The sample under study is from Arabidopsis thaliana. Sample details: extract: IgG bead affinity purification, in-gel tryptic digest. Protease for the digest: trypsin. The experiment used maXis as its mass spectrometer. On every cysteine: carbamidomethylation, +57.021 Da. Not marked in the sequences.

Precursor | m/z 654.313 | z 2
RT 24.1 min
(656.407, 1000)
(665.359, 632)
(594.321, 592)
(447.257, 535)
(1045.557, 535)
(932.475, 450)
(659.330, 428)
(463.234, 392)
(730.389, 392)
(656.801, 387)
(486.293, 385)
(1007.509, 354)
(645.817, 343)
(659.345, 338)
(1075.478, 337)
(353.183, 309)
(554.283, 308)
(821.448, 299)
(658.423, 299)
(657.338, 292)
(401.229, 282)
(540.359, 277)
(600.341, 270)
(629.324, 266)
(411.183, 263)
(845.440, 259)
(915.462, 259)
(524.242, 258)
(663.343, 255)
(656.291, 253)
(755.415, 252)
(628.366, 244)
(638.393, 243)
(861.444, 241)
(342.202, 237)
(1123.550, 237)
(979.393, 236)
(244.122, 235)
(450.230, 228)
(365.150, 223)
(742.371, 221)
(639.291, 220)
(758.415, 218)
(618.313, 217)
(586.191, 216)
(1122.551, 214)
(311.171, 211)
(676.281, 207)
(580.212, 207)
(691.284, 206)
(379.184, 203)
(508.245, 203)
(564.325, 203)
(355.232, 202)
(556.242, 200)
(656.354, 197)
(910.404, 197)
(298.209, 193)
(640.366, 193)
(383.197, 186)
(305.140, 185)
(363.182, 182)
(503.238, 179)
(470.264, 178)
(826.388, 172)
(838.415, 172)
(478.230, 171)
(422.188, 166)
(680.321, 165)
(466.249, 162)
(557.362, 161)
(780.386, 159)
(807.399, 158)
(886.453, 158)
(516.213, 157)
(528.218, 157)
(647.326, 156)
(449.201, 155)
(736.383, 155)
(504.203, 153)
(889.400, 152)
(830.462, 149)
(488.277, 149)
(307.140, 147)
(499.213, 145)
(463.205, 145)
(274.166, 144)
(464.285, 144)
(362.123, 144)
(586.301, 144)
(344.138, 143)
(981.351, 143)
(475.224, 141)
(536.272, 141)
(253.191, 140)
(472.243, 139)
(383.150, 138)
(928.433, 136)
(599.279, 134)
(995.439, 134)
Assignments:
- y4, 447.257
- y5 +F, 594.321
- y6 +A, 665.359
- y8 +GV, 821.448
- y10 +AD, 1007.509
- y11 +D, 1122.551
- y11+i, 1123.550
Assignment: GQDADGVAFQTAK
Estimated probability: 0.90
Mods: none
Molecular formula: C55H86N16O21
Calculated mass: 1306.6153 Da
Residues whose order the peaks leave open: G1-Q2, A4-D5, G6-V7, Q10-K13